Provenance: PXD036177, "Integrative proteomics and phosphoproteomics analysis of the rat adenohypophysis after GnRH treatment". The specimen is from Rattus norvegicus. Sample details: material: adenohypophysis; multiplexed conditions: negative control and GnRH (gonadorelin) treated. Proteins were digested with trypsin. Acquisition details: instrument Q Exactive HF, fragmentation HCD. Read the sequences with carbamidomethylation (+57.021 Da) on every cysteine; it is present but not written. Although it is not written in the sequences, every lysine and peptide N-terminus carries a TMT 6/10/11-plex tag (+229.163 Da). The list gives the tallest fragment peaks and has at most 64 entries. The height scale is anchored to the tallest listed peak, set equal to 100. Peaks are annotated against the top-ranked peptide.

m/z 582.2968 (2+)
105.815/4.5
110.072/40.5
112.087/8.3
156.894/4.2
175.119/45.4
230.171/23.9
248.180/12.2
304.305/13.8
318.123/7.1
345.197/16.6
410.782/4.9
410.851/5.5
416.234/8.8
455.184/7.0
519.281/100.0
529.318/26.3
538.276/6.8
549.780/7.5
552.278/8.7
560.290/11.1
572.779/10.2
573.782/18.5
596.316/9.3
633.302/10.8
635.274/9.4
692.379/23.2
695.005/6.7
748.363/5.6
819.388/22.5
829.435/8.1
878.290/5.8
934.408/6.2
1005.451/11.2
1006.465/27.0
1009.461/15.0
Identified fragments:
m/z 175.12: y1
m/z 635.27: y4
m/z 748.36: y5
m/z 819.39: y6
m/z 345.20: b1
m/z 416.23: b2
m/z 529.32: b3
m/z 692.38: b4
m/z 829.44: b5
m/z 318.12: y2-NH3
m/z 455.18: y3-NH3
m/z 573.78: precursor-NH3++
m/z 110.07: imm. H
m/z 112.09: imm. R-NH3
m/z 230.17: cleaved tag
Top hit: DAIYHCR
Estimated probability: 99%
Modifications: only the fixed ones; Share of listed intensity explained: 49%; Cleavages seen: 6 of 6; Residues whose order the peaks leave open: none